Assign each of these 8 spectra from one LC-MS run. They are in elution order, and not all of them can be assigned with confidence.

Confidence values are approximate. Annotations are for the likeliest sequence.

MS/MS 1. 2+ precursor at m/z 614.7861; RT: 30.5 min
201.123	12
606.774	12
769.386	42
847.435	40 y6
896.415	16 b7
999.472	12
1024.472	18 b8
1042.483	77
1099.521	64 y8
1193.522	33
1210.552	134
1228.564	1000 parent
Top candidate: EHDRMARQW, probability 90%
Calculated monoisotopic mass: 1227.5567 Da
Residues whose order the peaks leave open: H2-D3, R4-R7

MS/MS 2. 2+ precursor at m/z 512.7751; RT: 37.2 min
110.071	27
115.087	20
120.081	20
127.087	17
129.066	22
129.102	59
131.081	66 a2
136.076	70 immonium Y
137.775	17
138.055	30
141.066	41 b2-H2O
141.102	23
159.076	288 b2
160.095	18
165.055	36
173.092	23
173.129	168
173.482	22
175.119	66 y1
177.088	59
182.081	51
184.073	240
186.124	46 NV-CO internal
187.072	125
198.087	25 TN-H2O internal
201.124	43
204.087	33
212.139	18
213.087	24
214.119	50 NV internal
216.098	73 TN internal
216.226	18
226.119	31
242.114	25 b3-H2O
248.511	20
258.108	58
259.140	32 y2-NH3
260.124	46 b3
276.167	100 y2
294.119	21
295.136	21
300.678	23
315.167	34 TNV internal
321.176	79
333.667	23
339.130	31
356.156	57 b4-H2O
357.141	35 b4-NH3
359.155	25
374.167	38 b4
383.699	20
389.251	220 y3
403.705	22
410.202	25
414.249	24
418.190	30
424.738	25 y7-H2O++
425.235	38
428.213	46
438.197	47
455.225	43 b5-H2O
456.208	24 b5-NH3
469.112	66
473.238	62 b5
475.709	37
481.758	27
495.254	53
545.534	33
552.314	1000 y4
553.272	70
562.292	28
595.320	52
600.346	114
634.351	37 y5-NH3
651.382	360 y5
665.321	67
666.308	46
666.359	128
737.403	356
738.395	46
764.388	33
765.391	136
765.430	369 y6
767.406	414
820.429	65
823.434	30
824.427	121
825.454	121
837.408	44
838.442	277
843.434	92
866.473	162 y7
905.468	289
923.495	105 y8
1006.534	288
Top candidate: TGTNVYITR, probability 99%
Calculated monoisotopic mass: 1023.5349 Da
Residues whose order the peaks leave open: none
Another precursor seems to contribute: DAATIRSQY [z=2] - 182.081 (y1) | 187.072 (b2) | 258.108 (b3) | 359.155 (b4) | 553.272 (y4) | 666.359 (y5) | 767.406 (y6) | 838.442 (y7) | 843.434 (b8)

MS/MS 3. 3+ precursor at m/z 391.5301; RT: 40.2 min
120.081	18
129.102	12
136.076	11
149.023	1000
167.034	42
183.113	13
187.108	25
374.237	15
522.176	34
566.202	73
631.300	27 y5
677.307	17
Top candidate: EVVDVSTMHR, probability 60%

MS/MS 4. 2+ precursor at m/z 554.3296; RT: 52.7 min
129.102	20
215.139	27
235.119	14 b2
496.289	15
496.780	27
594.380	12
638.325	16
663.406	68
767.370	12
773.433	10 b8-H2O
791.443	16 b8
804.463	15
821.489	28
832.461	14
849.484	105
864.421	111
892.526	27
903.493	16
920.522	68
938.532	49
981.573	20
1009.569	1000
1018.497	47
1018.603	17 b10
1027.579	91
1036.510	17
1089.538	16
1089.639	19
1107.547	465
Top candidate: HPTASLIAKVA, probability 90%
Calculated monoisotopic mass: 1106.6448 Da
Residues whose order the peaks leave open: H1-P2, T3-A8, K9-V10

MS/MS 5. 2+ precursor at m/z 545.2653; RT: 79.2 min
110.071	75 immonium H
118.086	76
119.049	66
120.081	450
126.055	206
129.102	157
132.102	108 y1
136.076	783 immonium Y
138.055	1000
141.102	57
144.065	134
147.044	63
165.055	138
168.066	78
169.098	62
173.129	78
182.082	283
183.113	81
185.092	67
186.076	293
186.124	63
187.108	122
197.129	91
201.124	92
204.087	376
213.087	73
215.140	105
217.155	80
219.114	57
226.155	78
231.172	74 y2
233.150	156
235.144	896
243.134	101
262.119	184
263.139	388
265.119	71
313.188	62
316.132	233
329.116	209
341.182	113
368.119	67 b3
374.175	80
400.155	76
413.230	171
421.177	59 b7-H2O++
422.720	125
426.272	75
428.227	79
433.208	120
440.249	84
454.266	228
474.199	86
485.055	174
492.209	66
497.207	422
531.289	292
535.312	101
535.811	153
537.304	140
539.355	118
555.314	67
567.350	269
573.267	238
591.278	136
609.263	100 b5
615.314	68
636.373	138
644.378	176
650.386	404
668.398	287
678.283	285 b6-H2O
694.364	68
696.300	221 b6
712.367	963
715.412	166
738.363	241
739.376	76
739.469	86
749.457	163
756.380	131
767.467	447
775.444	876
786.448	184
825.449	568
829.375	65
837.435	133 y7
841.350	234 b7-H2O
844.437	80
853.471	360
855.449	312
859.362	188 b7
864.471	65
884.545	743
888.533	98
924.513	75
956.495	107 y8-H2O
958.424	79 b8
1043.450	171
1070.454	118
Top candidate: DHDLQSYVL, probability 90%
Calculated monoisotopic mass: 1088.5138 Da
Residues whose order the peaks leave open: D1-H2, L4-Q5

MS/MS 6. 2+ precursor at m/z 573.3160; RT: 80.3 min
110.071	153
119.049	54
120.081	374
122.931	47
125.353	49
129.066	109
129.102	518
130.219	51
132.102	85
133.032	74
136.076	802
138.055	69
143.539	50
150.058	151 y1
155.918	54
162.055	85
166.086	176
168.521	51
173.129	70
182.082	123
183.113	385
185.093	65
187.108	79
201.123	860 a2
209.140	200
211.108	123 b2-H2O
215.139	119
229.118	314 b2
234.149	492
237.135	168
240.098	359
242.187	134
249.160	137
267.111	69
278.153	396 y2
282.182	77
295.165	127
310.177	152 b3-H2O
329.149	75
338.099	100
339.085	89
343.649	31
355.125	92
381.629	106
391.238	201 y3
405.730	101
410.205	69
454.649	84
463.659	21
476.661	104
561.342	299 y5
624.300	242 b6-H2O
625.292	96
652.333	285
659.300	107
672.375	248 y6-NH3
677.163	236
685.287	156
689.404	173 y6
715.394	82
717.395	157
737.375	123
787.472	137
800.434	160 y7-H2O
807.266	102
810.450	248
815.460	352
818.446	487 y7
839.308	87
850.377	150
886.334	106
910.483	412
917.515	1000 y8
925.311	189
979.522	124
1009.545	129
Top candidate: EVVEQGLLKM, probability 99%
Calculated monoisotopic mass: 1144.6162 Da
Residues whose order the peaks leave open: E1-V2, G6-L7

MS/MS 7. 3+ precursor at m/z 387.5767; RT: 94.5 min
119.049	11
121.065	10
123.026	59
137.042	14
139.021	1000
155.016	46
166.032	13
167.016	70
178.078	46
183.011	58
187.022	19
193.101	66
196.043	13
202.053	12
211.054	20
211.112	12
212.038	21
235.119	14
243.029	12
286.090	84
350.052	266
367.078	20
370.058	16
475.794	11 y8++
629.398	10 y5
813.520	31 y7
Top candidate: LPHAILRLDL, probability 90%
Calculated monoisotopic mass: 1159.7077 Da
Residues whose order the peaks leave open: L1-P2, A4-I5, L6-L10

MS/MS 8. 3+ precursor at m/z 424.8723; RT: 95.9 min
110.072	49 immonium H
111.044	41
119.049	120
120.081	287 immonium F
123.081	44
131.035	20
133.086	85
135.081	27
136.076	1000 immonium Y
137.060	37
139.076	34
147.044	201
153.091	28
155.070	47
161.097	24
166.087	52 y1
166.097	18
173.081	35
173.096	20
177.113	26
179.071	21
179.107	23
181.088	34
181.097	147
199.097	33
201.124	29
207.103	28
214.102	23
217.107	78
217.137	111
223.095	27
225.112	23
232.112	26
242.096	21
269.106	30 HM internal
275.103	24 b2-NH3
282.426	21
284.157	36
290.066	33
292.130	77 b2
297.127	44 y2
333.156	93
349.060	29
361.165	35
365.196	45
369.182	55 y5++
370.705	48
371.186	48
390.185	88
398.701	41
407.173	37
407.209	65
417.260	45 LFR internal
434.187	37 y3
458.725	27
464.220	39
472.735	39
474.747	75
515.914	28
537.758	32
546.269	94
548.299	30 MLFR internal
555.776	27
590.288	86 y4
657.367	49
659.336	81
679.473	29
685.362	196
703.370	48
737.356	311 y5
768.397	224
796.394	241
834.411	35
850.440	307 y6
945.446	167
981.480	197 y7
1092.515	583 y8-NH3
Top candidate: YQMLFRHMF, probability 99%
Calculated monoisotopic mass: 1271.5944 Da
Residues whose order the peaks leave open: Y1-Q2

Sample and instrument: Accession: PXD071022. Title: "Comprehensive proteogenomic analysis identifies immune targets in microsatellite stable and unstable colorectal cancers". Sample: Homo sapiens. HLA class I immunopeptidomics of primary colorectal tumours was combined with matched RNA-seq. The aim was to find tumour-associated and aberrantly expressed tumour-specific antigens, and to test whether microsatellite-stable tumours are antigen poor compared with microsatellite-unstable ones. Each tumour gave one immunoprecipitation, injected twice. Conditions of this sample: material: primary tumor tissue (colon); clinical group: colorectal adenocarcinoma; extract: HLA class I peptides (W6/32 immunoprecipitation). The workflow contained no protease digestion step. Source instrument: Orbitrap Ascend.